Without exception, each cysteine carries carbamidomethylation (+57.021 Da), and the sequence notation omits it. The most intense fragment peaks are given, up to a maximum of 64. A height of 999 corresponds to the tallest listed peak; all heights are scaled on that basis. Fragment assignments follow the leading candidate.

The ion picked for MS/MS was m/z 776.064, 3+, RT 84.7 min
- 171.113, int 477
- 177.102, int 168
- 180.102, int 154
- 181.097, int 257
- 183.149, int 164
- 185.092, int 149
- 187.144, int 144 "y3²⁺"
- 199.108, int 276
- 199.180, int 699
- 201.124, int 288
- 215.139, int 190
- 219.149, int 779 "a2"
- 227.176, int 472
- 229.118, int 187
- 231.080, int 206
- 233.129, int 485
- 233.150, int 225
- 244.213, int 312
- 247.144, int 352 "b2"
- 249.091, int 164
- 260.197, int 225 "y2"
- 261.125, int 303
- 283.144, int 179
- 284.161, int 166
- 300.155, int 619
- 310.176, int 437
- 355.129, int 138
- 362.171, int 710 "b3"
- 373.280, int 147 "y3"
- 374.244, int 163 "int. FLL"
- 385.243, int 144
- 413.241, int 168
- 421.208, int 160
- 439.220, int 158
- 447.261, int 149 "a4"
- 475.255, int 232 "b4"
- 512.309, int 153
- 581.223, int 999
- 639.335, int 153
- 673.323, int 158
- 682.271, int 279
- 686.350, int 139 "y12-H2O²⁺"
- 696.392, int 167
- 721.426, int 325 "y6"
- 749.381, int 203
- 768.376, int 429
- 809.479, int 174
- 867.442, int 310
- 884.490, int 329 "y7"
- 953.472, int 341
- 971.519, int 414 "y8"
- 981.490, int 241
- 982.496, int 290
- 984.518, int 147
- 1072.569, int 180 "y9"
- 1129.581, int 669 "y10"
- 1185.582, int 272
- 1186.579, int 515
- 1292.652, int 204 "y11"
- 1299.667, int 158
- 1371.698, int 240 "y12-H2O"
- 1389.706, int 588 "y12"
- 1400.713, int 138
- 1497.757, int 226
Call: VFDIIM[Oxidation]TTPYGTSYNSFLLK
Confidence: 99%
Modified residues: oxidation on M6
Molecular formula: C109H164N22O32S
Theoretical neutral mass: 2325.1603 Da
Intensity explained: 32%
Bonds covered: 12 of 19
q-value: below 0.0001
Observed mass: 2325.170 Da
Apparently also in the isolation window: LGEIVTTIPTIGFNVETVEYK (3+, m/z 775.09): 171.11: b2, 300.16: b3, 310.18: y2, 413.24: b4, 439.22: y3, 512.31: b5, 639.34: y5, 768.38: y6, 867.44: y7, 981.49: y8, 1185.58: y10

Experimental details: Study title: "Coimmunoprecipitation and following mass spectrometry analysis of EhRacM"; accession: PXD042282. Taxon: Entamoeba histolytica HM-1:IMSS. Sample details: strain: HM-1:IMSS; material: trophozoites; genotype: HA-EhRacM overexpression; treatment: DSP crosslinking; medium: BIS medium; extract: anti-HA co-immunoprecipitation eluate. Peptides were generated by digestion with trypsin. Spectra from Orbitrap Fusion Lumos.